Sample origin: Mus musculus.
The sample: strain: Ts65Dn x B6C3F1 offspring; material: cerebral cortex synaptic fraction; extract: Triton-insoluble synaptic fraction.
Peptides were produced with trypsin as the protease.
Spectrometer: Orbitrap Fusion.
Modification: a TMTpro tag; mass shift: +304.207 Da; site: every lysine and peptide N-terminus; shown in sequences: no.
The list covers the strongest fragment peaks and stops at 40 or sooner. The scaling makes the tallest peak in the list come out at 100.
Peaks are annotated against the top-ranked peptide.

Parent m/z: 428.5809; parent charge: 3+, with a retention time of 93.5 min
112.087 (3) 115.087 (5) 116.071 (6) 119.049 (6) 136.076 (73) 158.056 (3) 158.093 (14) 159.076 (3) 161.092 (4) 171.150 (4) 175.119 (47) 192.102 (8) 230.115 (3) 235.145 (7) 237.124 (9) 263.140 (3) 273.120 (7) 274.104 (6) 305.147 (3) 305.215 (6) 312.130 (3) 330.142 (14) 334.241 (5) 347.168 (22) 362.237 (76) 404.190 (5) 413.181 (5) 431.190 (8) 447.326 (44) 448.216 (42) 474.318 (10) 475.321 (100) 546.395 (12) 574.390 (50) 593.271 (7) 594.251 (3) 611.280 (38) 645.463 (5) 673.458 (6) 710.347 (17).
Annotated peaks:
- imm R-17, 112.087
- imm Y, 136.076
- y1-17, 158.093
- int(TG), 159.076
- y1, 175.119
- int(VY-28), 235.145
- int(VY), 263.140
- y2-17, 273.120
- int(TGD), 274.104
- intact tag, 305.215
- y3-17, 330.142
- a1, 334.241
- y3, 347.168
- b1, 362.237
- y4-17, 431.190
- a2, 447.326
- y4, 448.216
- b2, 475.321
- a3, 546.395
- b3, 574.390
- y5-18, 593.271
- y5-17, 594.251
- y5, 611.280
- a4, 645.463
- b4, 673.458
- y6, 710.347
Rank 1: GIVVYTGDR
Certainty: 99%
Not ruled out: -
Modified residues: only the fixed ones